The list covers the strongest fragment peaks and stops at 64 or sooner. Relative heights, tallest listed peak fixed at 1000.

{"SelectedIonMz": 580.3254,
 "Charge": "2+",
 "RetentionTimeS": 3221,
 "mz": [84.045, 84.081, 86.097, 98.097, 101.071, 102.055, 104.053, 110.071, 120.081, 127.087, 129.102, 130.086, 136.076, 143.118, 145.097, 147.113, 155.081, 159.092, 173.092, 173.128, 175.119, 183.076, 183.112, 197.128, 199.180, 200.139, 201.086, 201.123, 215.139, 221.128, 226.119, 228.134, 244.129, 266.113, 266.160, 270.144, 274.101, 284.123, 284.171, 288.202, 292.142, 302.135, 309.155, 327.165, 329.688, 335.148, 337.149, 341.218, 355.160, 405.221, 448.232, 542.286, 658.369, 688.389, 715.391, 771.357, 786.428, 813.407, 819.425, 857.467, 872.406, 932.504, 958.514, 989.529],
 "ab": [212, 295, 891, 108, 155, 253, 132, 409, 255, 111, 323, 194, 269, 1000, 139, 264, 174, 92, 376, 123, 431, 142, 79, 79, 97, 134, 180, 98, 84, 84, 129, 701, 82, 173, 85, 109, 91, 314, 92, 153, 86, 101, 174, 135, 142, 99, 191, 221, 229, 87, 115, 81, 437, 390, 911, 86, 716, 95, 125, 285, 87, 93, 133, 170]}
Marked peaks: y1 (147.113) | y2 (284.171) | y6 (688.389) | y7 (819.425) | y8 (932.504) | y9 (989.529) | b2 (228.134) | b3 (341.218) | y1-H2O (129.102) | y1-NH3 (130.086) | y2-H2O (266.160) | a1 (143.118) | a2 (200.139) | int PGH (292.142) | int PGHI (405.221) | int PGHIH (542.286) | immonium K-NH3 (84.081) | immonium L/I (86.097) | immonium M (104.053) | immonium H (110.071)
Candidates:
1. (+57.02)-IGIMPGHIHK	80%

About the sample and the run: Species sampled: Mus musculus. Sample conditions: genotype: wild type. For digestion, trypsin was used. Acquisition: HCD on Q Exactive Plus.